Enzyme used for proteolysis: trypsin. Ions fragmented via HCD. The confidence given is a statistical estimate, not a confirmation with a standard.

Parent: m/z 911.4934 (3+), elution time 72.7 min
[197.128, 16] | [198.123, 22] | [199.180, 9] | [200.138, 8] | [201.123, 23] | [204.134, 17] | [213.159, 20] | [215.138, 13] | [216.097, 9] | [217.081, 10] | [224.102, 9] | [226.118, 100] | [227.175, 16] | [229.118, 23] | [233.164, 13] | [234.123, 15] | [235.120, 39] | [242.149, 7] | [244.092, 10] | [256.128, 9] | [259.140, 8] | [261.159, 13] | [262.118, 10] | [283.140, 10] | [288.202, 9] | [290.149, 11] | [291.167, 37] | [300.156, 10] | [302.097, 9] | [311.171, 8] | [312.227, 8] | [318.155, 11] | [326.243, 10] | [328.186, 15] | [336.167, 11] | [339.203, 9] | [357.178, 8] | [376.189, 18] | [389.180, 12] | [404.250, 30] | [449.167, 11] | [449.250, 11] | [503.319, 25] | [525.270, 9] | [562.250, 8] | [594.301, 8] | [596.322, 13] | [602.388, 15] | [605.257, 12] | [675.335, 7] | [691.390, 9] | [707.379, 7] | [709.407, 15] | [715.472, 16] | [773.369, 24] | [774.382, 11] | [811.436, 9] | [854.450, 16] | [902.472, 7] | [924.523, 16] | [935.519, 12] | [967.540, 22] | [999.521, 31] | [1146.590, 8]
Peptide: SK(+43.01)PHTLFLPQYTDADFILVVLSGK (confidence 0.30)
Precursor neutral mass: 2731.458 Da
Peak labels:
[197.128, 16] "unassigned" | [198.123, 22] "unassigned" | [199.180, 9] "unassigned" | [200.138, 8] "unassigned" | [201.123, 23] "unassigned" | [204.134, 17] "y2" | [213.159, 20] "unassigned" | [215.138, 13] "unassigned" | [216.097, 9] "unassigned" | [217.081, 10] "unassigned" | [224.102, 9] "unassigned" | [226.118, 100] "unassigned" | [227.175, 16] "unassigned" | [229.118, 23] "unassigned" | [233.164, 13] "unassigned" | [234.123, 15] "unassigned" | [235.120, 39] "unassigned" | [242.149, 7] "unassigned" | [244.092, 10] "unassigned" | [256.128, 9] "unassigned" | [259.140, 8] "b2" | [261.159, 13] "unassigned" | [262.118, 10] "unassigned" | [283.140, 10] "unassigned" | [288.202, 9] "unassigned" | [290.149, 11] "unassigned" | [291.167, 37] "y3" | [300.156, 10] "unassigned" | [302.097, 9] "internal DAD" | [311.171, 8] "unassigned" | [312.227, 8] "internal LVV" | [318.155, 11] "internal PHT-H2O" | [326.243, 10] "internal ILV" | [328.186, 15] "unassigned" | [336.167, 11] "internal PHT" | [339.203, 9] "internal LPQ" | [357.178, 8] "unassigned" | [376.189, 18] "internal DFI" | [389.180, 12] "internal PQY" | [404.250, 30] "y4" | [449.167, 11] "internal DADF" | [449.250, 11] "internal PHTL" | [503.319, 25] "y5" | [525.270, 9] "unassigned" | [562.250, 8] "unassigned" | [594.301, 8] "b5" | [596.322, 13] "internal PHTLF" | [602.388, 15] "y6" | [605.257, 12] "internal PQYTD" | [675.335, 7] "unassigned" | [691.390, 9] "unassigned" | [707.379, 7] "b6" | [709.407, 15] "internal PHTLFL" | [715.472, 16] "y7" | [773.369, 24] "unassigned" | [774.382, 11] "unassigned" | [811.436, 9] "unassigned" | [854.450, 16] "b7" | [902.472, 7] "unassigned" | [924.523, 16] "unassigned" | [935.519, 12] "unassigned" | [967.540, 22] "b8" | [999.521, 31] "unassigned" | [1146.590, 8] "unassigned"